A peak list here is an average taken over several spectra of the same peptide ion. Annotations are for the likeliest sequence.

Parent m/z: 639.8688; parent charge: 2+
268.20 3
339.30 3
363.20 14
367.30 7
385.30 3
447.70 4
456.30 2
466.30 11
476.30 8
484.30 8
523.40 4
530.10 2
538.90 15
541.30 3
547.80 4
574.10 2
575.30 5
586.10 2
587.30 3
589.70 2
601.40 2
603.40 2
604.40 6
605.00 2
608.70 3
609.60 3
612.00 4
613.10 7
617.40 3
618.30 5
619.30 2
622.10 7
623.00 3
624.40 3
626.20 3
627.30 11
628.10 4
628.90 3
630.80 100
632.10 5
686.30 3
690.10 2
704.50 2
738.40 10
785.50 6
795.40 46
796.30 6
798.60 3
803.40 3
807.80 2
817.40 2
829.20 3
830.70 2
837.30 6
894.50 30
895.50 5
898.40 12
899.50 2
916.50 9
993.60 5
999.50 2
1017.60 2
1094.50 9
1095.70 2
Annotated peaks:
y3 +TDK 363.20
y4 +L 476.30
y5 +V 575.30
y6 +Y 738.40
y7 +G 795.40
y8 +V 894.50
y9 +V 993.60
y10 +T 1094.50
b4 385.30
b5 +V 484.30
b6 +G 541.30
b7 +Y 704.50
b8 +V 803.40
b9 +L 916.50
b10 +T 1017.60
y10-18^2 538.90
b3-18 268.20
b4-18 367.30
b5-18 466.30
b6-18 523.40
b7-18 686.30
b8-18 785.50
b9-18 898.40
b10-18 999.50
a5 456.30
precursor-18^2 630.80
y7 isotope 796.30
y8 isotope 895.50
b9-18 isotope 899.50
y10 isotope 1095.70
Sequence: LATVVGYVLTDK [0.99]
Modifications: none; Calculated mass: 1277.7231 Da; Matched intensity: 73%; Bonds covered: 9 of 11; Source protein: Sulfite reductase [NADPH] subunit beta (sir1, Q1K9C2); Position in protein: 1156-1167; Organism: Schizosaccharomyces pombe; Order not fixed by the main ion series: L1-A2, D11-K12

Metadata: This sample is of Schizosaccharomyces pombe origin. Fragmentation by CID. Fragment masses are of low resolution, good to about 0.5 m/z.